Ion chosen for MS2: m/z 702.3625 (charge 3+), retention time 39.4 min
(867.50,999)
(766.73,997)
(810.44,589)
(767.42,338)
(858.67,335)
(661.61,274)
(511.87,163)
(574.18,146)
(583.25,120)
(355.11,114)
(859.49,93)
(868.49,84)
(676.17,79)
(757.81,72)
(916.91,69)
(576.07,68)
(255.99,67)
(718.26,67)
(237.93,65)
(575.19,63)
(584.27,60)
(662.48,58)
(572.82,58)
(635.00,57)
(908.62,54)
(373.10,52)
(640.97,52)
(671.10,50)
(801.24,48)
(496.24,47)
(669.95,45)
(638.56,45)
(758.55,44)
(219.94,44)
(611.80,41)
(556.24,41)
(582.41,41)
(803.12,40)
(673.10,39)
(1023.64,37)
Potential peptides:
#1 [Formyl]-ASSVNSPLGNKPQTLSPSHR [long shot, 30%]
Measured neutral mass: 2104.066 Da
Interpreted peaks: 355.11 -> b4-H2O, 373.10 -> b4, 496.24 -> y4, 511.87 -> y9++, 556.24 -> b6-H2O, 574.18 -> b6, 575.19 -> b6 isotope, 576.07 -> y10++, 583.25 -> y5, 584.27 -> y5 isotope, 661.61 -> y12++, 766.73 -> y14++, 767.42 -> b8-NH3

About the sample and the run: Species in the dataset: Mus musculus and Rattus norvegicus. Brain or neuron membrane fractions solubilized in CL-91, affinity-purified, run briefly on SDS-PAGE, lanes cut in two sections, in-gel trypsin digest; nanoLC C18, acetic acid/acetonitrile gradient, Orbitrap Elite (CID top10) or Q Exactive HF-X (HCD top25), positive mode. Experimental condition: material: brain membrane fraction; treatment: affinity purification with anti-GBRG2; method: Orbitrap Elite, CID top10. Protease: trypsin. Fragment m/z values are accurate only to about 0.5.